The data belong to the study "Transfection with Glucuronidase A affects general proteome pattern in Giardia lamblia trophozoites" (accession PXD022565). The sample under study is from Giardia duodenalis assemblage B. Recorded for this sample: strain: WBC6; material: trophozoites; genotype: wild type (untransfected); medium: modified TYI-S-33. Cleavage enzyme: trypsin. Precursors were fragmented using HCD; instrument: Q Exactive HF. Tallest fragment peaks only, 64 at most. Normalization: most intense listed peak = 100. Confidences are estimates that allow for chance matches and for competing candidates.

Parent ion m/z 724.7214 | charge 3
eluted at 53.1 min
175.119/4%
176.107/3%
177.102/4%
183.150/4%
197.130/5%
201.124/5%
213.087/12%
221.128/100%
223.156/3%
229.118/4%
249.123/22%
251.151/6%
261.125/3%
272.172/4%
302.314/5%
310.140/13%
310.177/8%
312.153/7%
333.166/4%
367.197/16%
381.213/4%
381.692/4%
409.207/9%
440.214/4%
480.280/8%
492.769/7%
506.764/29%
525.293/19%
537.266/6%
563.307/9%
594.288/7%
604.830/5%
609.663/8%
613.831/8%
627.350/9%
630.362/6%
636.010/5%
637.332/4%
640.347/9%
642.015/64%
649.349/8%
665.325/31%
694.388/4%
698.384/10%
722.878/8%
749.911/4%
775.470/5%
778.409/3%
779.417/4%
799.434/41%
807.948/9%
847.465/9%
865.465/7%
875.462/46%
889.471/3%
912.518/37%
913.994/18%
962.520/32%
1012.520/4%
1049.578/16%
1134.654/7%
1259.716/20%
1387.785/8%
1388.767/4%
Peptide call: TFPPDVQGAPIHLTAFLGYK - 99%
Modifications: none; Formula: C104H154N24O27; Precursor mass error: +0.4 ppm; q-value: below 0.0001; Residues whose order the peaks leave open: T1-F2, V6-Q7, G8-A9, P10-I11, Y19-K20
Identified fragments:
175.119/4% = ?
176.107/3% = ?
177.102/4% = ?
183.150/4% = ?
197.130/5% = ?
201.124/5% = ?
213.087/12% = internal PD
221.128/100% = a2
223.156/3% = internal IH-CO
229.118/4% = ?
249.123/22% = b2
251.151/6% = internal IH
261.125/3% = ?
272.172/4% = ?
302.314/5% = ?
310.140/13% = internal PPD
310.177/8% = y2
312.153/7% = internal PDV
333.166/4% = ?
367.197/16% = y3
381.213/4% = ?
381.692/4% = ?
409.207/9% = internal PPDV
440.214/4% = internal PDVQ
480.280/8% = y4
492.769/7% = ?
506.764/29% = ?
525.293/19% = y9++
537.266/6% = internal PPDVQ
563.307/9% = ?
594.288/7% = internal PPDVQG
604.830/5% = ?
609.663/8% = y17+++
613.831/8% = ?
627.350/9% = y5
630.362/6% = y11++
636.010/5% = ?
637.332/4% = ?
640.347/9% = ?
642.015/64% = y18+++
649.349/8% = ?
665.325/31% = ?
694.388/4% = y13++
698.384/10% = y6
722.878/8% = ?
749.911/4% = y14-NH3++
775.470/5% = ?
778.409/3% = ?
779.417/4% = ?
799.434/41% = y7
807.948/9% = y15++
847.465/9% = ?
865.465/7% = y16++
875.462/46% = ?
889.471/3% = ?
912.518/37% = y8
913.994/18% = y17++
962.520/32% = y18++
1012.520/4% = ?
1049.578/16% = y9
1134.654/7% = ?
1259.716/20% = y11
1387.785/8% = y13
1388.767/4% = ?